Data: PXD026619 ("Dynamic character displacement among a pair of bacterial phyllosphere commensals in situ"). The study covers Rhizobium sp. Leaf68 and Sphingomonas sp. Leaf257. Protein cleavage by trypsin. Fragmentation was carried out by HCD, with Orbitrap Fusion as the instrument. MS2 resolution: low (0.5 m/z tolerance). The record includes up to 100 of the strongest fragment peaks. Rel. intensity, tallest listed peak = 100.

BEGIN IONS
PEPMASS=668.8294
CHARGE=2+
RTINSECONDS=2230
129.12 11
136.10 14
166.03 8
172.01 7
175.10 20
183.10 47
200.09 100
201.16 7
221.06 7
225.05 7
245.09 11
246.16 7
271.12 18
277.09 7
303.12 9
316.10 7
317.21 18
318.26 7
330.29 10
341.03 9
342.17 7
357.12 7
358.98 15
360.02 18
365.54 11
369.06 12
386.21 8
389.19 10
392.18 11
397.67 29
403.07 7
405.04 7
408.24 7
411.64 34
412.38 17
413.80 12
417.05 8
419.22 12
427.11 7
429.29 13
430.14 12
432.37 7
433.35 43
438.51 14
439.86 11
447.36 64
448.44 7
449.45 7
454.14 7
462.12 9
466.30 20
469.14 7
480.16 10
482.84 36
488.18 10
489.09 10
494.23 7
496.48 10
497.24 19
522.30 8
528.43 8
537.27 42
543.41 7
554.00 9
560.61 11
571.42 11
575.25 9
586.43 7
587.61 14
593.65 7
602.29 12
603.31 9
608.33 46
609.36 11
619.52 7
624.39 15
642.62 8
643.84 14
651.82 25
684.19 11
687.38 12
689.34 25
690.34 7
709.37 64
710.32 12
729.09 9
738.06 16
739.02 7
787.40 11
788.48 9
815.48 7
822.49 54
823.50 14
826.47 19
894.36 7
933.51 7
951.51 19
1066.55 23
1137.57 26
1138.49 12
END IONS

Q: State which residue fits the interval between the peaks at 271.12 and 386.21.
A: Gap 115.09: aspartate (D), residue mass 115.03.

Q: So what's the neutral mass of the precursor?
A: Evaluating 2 × (m/z − 1.00728) gives 1335.644 Da.

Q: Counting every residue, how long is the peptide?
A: Residues: 12.

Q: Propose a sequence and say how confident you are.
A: AQADELTAAYQR - near certain

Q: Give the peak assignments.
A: Imm-Y = 136.10 | y1 = 175.10 | b2-NH3 = 183.10 | b2 = 200.09 | b3 = 271.12 | y2 = 303.12 | b4-NH3 = 369.06 | b4 = 386.21 | y7^2 = 411.64 | y3 = 466.30 | b5-H2O = 497.24 | y4 = 537.27 | y5 = 608.33 | y5 iso1 = 609.36 | y6 = 709.37 | y6 iso1 = 710.32 | y7 = 822.49 | y7 iso1 = 823.50 | y8-H2O = 933.51 | y8 = 951.51 | y9 = 1066.55 | y10 = 1137.57 | y10 iso1 = 1138.49

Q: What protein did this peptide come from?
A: Efflux transporter outer membrane subunit (N4G62_00455, A0ABU5LLA4, Sphingomonas sanguinis), residues 375 to 386 (not unique: other genes encoding it, 4).

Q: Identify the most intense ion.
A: The peak at m/z 200.09 is b2: the first 2 residues (AQ), charge 1+.

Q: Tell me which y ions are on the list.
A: y1, y2, y3, y4, y5, y6, y7, y8, y9 and y10.

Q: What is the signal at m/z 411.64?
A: The ion at m/z 411.64 is y7^2, corresponding to the last 7 residues (LTAAYQR), charge 2+.